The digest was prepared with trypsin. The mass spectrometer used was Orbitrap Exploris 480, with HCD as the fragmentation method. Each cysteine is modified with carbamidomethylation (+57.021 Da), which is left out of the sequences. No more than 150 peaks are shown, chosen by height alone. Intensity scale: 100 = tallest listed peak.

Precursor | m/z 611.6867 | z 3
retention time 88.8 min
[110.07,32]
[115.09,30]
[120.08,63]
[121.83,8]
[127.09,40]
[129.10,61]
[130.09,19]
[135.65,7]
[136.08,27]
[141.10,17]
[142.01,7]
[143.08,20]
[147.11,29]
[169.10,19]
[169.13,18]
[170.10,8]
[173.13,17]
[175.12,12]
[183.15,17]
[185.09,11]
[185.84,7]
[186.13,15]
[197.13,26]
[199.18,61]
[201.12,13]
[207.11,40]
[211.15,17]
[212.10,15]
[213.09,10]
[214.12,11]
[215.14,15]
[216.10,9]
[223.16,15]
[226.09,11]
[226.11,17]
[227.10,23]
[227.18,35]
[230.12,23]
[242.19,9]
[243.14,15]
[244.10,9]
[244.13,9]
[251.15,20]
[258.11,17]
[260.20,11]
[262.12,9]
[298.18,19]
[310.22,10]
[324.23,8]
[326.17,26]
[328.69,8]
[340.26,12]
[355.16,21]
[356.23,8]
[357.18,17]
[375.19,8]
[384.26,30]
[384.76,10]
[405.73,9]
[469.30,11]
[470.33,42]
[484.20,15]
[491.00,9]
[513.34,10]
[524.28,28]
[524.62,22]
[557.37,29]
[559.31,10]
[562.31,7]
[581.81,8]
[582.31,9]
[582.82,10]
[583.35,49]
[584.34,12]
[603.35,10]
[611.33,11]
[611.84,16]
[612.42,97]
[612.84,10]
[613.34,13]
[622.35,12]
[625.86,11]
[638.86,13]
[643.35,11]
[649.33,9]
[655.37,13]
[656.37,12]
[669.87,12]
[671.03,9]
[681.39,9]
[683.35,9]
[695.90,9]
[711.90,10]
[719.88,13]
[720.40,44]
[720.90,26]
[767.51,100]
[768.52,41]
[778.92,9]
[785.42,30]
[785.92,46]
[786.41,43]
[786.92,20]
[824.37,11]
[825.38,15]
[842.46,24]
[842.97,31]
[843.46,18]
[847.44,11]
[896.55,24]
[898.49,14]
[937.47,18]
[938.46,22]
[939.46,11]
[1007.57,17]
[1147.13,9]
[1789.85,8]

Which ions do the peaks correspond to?
147.11,y(1)
260.20,y(2)
470.33,y(4)
557.37,y(5)
767.51,y(7)
384.26,y(7)++
896.55,y(8)
625.86,y(11)++
227.18,b(2)
340.26,b(3)
469.30,b(4)
583.35,b(5)
129.10,y(1)-H2O
130.09,y(1)-NH3
242.19,y(2)-H2O
1007.57,y(9)-NH3
199.18,a(2)
298.18,internal-PLS
324.23,internal-PLL
355.16,internal-PEQ
357.18,internal-LEN
484.20,internal-PEQE
384.76,y(7)++ M+1

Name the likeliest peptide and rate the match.
IILENPEQEPLSPLLK
Posterior probability: 99%

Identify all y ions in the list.
y1, y2, y4, y5, y7, y8 and y11.